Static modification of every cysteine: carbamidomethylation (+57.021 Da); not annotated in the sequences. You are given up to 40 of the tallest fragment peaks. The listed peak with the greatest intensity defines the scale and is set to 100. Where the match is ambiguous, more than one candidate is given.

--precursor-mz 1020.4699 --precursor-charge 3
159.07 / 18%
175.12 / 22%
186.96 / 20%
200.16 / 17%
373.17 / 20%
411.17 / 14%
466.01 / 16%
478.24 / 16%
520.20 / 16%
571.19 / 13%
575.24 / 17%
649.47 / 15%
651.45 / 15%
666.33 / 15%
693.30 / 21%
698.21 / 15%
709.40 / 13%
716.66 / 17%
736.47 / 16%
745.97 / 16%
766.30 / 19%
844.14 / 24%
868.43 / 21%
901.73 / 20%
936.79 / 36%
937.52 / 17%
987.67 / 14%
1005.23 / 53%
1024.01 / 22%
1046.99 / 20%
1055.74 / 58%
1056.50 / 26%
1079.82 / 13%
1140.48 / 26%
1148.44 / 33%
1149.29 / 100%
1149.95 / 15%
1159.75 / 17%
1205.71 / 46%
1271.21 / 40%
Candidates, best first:
- ADADFMIWTHADNVEALQSTYSDFRR (confidence 90%)
Elemental formula: C134H195N37O44S | Calculated mass: 3058.3879 Da | Precursor error: -0.0 ppm | Matched intensity: 38% | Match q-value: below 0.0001 | Taxon: Mycolicibacterium smegmatis | Neutral mass: 3058.388 Da
Peaks accounted for:
159.07 / 18% <immonium W>
175.12 / 22% <y1+>
186.96 / 20% <b2+>
200.16 / 17% <unassigned>
373.17 / 20% <b4+>
411.17 / 14% <unassigned>
466.01 / 16% <unassigned>
478.24 / 16% <y3+>
520.20 / 16% <b5+>
571.19 / 13% <unassigned>
575.24 / 17% <y4-H2O+>
649.47 / 15% <unassigned>
651.45 / 15% <b6+>
666.33 / 15% <unassigned>
693.30 / 21% <unassigned>
698.21 / 15% <unassigned>
709.40 / 13% <unassigned>
716.66 / 17% <unassigned>
736.47 / 16% <unassigned>
745.97 / 16% <unassigned>
766.30 / 19% <y19+++>
844.14 / 24% <unassigned>
868.43 / 21% <unassigned>
901.73 / 20% <unassigned>
936.79 / 36% <y16++>
937.52 / 17% <unassigned>
987.67 / 14% <unassigned>
1005.23 / 53% <y17++>
1024.01 / 22% <unassigned>
1046.99 / 20% <unassigned>
1055.74 / 58% <y18++>
1056.50 / 26% <unassigned>
1079.82 / 13% <unassigned>
1140.48 / 26% <unassigned>
1148.44 / 33% <y19++>
1149.29 / 100% <unassigned>
1149.95 / 15% <unassigned>
1159.75 / 17% <y9+>
1205.71 / 46% <unassigned>
1271.21 / 40% <unassigned>

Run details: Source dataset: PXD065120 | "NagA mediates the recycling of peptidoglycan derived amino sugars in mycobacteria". Taxon: Mycolicibacterium smegmatis. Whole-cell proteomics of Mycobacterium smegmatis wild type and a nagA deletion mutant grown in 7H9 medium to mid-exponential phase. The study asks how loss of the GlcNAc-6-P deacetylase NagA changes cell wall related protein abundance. Sample conditions: material: whole cells; medium: Middlebrook 7H9; time: mid-exponential phase (OD600 0.8); genotype: nagA deletion mutant. The digesting enzyme was trypsin. The mass spectrometer was Orbitrap Fusion. Fragment tolerance: 0.5 m/z.